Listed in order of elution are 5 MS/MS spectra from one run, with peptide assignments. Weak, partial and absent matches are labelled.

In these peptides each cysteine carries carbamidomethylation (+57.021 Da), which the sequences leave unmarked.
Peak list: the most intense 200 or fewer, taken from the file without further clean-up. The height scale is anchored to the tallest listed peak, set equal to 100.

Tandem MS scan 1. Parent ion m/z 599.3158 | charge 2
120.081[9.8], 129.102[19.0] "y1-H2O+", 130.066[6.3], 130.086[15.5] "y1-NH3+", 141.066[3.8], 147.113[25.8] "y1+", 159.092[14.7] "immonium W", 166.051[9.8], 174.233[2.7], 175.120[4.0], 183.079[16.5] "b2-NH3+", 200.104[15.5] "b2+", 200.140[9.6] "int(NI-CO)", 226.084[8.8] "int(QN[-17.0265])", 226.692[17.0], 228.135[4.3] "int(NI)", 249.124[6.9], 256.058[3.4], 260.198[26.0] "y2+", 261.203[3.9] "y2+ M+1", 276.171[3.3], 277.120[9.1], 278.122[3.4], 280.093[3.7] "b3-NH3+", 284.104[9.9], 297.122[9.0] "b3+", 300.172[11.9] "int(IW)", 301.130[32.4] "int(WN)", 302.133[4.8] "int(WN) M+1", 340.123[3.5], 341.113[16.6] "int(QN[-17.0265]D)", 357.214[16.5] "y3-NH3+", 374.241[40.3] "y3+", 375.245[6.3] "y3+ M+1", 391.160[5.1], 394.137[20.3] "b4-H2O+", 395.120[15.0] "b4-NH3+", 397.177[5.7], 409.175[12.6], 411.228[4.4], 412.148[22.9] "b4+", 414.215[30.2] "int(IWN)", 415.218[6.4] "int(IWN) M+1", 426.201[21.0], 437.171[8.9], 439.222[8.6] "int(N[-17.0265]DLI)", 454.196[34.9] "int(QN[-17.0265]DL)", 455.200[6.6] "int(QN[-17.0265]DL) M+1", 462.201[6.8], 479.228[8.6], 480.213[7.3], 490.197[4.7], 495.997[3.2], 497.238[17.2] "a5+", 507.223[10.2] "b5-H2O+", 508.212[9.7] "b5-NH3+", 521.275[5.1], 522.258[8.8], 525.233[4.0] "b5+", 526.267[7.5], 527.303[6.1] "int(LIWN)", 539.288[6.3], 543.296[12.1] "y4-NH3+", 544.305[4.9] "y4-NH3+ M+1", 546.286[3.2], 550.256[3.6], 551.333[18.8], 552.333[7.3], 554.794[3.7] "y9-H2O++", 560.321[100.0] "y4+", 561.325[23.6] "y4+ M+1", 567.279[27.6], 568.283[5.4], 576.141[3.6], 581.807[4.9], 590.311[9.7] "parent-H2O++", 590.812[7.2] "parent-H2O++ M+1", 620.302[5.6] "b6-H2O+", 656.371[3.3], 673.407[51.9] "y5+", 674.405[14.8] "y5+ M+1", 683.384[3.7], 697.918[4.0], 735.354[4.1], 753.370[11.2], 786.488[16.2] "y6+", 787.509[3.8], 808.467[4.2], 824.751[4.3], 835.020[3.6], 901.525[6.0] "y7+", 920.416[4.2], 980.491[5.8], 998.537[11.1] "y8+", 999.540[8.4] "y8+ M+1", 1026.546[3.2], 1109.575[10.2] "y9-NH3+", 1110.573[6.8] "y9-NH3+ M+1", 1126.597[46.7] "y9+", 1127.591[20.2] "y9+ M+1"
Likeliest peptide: AQN[-17.0265]DLIWNIK
ID confidence: tentative
Competing matches: AQ[-17.0265]NDLIWNIK [doubtful]
Too few site-determining ions to place the modification firmly.

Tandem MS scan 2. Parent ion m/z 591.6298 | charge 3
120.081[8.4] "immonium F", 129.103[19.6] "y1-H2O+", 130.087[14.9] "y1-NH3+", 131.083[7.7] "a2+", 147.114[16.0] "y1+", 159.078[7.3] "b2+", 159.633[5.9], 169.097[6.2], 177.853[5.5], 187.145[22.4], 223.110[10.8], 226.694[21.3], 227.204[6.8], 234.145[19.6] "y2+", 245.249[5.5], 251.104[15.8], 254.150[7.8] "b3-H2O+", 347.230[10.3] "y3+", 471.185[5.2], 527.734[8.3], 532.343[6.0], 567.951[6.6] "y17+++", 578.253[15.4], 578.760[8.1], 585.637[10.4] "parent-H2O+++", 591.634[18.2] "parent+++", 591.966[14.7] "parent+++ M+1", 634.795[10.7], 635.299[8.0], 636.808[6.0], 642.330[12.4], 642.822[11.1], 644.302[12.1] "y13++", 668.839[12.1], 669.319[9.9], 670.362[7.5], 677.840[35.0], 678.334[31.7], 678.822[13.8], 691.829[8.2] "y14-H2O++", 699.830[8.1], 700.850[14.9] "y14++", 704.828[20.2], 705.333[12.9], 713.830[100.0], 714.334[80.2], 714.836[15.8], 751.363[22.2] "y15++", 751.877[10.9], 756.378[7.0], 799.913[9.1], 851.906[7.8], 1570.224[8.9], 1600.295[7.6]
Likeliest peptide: ASLTLSGGPSALAFDLSK with a calcium ion in place of two protons (+37.947 Da) (unlocalised)
ID confidence: tentative

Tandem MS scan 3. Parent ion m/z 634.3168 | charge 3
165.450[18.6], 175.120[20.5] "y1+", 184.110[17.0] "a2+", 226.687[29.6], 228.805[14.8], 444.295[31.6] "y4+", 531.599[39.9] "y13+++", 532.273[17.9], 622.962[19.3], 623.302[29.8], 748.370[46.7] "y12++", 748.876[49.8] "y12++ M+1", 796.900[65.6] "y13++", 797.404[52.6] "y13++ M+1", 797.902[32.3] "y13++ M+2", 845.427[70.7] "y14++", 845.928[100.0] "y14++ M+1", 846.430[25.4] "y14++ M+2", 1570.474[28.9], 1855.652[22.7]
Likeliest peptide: NPPPPINFQEWDGLVR, carrying a sodium ion in place of a proton (+21.982 Da) at an undetermined site
ID confidence: tentative

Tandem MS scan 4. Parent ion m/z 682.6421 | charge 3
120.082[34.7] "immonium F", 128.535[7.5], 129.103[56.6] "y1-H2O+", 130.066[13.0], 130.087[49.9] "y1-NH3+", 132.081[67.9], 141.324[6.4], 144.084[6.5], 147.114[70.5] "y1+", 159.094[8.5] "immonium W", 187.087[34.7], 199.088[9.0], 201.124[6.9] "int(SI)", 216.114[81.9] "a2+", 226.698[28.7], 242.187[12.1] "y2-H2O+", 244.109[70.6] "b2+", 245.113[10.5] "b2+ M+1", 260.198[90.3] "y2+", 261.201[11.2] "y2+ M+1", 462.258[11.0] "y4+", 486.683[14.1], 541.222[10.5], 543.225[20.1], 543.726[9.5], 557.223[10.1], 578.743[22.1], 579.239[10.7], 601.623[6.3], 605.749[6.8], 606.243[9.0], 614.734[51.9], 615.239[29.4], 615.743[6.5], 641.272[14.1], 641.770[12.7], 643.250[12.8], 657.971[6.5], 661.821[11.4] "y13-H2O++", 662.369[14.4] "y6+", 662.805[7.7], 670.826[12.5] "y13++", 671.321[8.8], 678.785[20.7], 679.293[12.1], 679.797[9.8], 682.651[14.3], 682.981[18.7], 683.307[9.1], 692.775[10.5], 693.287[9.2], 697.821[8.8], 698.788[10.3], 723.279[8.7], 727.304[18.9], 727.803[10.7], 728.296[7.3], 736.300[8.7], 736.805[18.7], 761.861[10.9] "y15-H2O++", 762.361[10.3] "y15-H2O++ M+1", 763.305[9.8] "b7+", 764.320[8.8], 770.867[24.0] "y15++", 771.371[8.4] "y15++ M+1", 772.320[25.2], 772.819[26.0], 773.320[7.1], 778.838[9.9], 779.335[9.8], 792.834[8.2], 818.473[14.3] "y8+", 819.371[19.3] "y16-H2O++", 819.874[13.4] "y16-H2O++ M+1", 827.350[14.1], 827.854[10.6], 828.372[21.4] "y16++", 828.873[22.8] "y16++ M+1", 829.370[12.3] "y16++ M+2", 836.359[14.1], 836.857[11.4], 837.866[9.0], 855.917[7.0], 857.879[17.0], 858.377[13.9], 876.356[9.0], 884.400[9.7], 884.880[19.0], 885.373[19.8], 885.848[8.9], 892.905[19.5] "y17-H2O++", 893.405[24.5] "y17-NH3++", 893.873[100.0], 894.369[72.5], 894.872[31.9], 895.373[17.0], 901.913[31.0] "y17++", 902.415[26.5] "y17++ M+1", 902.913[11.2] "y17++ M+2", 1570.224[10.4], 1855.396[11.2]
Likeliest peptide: GWFDAEGQALDGVSISDLK and a calcium ion in place of two protons (+37.947 Da), position not fixed by the fragments
ID confidence: fairly confident

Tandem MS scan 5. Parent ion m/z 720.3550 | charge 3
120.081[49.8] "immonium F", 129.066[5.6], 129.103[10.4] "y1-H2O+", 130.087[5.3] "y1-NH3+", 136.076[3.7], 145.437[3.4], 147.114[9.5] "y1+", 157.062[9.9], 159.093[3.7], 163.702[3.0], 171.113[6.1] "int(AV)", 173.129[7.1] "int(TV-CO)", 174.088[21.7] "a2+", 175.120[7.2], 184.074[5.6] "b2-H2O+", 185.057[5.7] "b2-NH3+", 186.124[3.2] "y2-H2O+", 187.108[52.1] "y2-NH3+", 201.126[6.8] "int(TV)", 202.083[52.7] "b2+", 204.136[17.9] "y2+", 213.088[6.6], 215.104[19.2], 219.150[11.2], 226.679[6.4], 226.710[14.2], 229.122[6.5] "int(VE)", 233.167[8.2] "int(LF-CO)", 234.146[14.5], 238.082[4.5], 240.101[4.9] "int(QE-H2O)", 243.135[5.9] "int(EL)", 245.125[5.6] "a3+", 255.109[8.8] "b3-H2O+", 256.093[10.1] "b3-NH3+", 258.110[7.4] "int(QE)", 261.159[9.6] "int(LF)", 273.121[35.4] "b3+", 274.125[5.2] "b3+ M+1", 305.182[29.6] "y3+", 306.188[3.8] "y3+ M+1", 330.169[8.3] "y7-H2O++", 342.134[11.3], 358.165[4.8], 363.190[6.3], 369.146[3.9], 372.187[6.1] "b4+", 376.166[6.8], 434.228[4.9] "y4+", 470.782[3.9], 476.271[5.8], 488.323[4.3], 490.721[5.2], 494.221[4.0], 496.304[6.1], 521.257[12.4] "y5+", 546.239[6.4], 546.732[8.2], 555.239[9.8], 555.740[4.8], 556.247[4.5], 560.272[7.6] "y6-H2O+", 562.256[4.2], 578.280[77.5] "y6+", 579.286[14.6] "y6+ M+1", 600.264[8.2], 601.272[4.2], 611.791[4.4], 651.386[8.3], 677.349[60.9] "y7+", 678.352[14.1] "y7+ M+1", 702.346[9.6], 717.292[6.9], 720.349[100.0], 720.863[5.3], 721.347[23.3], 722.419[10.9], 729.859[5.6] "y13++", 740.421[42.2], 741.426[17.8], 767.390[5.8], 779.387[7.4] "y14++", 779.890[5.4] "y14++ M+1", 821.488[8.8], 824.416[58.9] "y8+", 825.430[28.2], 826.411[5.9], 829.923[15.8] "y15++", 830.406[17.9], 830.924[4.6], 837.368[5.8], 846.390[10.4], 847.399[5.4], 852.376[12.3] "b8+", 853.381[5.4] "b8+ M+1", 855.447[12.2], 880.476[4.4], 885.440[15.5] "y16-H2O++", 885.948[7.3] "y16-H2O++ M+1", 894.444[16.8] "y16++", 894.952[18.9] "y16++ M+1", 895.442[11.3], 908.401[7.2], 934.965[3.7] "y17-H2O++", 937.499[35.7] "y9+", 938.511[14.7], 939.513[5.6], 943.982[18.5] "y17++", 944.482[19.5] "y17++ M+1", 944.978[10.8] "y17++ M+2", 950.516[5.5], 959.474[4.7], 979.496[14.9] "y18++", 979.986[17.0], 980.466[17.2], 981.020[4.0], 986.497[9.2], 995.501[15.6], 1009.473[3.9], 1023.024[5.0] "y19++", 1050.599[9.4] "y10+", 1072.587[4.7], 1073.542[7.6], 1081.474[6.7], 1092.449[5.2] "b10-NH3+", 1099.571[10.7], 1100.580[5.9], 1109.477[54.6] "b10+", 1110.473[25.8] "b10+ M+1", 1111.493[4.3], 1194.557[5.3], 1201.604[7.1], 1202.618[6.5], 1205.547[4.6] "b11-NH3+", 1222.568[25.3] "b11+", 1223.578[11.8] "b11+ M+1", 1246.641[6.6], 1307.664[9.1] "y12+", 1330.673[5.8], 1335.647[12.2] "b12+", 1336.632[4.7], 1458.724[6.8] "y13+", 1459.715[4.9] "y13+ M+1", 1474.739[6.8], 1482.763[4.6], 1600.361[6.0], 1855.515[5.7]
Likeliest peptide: NSAVETVEQELLFVGSETGK and a sodium ion in place of a proton (+21.982 Da), position not fixed by the fragments
ID confidence: fairly confident

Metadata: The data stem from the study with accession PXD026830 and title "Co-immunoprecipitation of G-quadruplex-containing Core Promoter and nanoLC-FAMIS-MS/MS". Derived from Homo sapiens. The study asks how G-quadruplex structures in core promoter DNA influence transcription by identifying nuclear proteins that bind a biotin-labeled G4-forming core promoter DNA. Pull-downs with HEK293T nuclear extract were done with or without the G4-stabilizing ligand TMPyP4 (20 µM). The sample: strain: HEK293T; material: nuclear extract; extract: pull-down with biotinylated G4-containing core promoter DNA; treatment: vehicle (DMSO). Digestion was done with trypsin. Spectra were acquired by HCD fragmentation; the instrument was Orbitrap Exploris 480.